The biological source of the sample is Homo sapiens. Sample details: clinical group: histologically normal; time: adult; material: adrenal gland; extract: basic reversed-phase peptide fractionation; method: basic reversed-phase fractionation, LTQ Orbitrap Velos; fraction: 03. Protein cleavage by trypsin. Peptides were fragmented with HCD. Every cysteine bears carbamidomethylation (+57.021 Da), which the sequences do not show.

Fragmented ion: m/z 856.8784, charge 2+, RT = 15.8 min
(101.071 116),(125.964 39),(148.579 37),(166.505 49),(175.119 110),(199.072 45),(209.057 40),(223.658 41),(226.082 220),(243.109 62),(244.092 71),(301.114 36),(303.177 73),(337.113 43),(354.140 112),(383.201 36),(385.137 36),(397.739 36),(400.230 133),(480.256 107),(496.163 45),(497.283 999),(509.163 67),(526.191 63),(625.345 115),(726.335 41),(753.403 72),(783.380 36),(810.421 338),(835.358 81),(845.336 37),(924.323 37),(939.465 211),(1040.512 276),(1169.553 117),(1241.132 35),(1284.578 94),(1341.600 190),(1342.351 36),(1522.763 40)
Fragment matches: 101.071: imm Q, 175.119: y(1), 226.082: b(2)-H2O, 243.109: NQ internal, 244.092: b(2), 301.114: QGD internal, 303.177: y(2), 354.140: b(3)-H2O, 383.201: y(3)-NH3, 400.230: y(3), 480.256: y(4)-NH3, 497.283: y(4), 526.191: b(5)-H2O, 625.345: y(5), 726.335: y(13)-H2O++, 753.403: y(6), 810.421: y(7), 939.465: y(8), 1040.512: y(9), 1169.553: y(10), 1284.578: y(11), 1341.600: y(12)
Peptide call: ENQGDETQ(deam)GQQPPQR [99%]
Modified residues: deamidation on Q8 | Precursor error: +1.4 ppm